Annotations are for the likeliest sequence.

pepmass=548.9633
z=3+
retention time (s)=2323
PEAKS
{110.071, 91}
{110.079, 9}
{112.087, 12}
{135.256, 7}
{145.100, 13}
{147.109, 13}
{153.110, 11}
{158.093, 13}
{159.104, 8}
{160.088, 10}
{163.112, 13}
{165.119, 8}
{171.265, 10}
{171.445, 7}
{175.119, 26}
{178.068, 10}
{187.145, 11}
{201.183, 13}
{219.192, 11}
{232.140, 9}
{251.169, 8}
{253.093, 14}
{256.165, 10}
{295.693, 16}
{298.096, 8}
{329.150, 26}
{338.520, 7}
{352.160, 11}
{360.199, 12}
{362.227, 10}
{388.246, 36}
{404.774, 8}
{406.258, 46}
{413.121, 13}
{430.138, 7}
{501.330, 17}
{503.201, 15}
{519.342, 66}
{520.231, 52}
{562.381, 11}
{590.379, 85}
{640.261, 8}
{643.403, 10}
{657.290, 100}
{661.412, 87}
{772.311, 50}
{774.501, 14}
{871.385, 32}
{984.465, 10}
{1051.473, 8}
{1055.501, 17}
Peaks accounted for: y1 +R 175.119, y2 +G 232.140, y3 +Q 360.199, y4 +C(+57.02) 520.231, y5 +H 657.290, y5 2+ 329.150, y6 +D 772.311, y7 +V 871.385, y8 +L 984.465, y9 +A 1055.501, b1 +(+304.21)-T 406.258, b2 +L 519.342, b3 +A 590.379, b4 +A 661.412, b5 +L 774.501, y1-NH3 158.093, y4-NH3 503.201, y5-NH3 640.261, b2-H2O 501.330, b4-H2O 643.403, a3 562.381, int(DH) 253.093, int(LAA) 256.165, int(HC(+57.02)) 298.096, int(VDH) 352.160, int(DHC(+57.02)) 413.121, imm. H 110.071, imm. R-NH3 112.087
Rank 1: (+304.21)-TLAALVDHC(+57.02)QGR
Estimated confidence: secure
Modifications: an iTRAQ 8-plex tag on the N-terminus and carbamidomethylation on C9
Calculated mass: 1643.8720 Da
Explained intensity: 77%
Bonds covered: 11 of 11

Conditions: The sample under study is from Capra hircus. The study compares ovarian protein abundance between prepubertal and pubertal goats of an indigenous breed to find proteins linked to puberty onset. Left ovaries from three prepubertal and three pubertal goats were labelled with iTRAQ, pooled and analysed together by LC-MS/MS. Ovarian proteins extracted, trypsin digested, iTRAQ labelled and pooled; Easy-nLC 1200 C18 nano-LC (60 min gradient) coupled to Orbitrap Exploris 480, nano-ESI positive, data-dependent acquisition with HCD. Conditions of this sample: strain: Anhui white goat; material: ovary; itraq mix: prepubertal and pubertal ovaries. The proteins underwent trypsin digestion.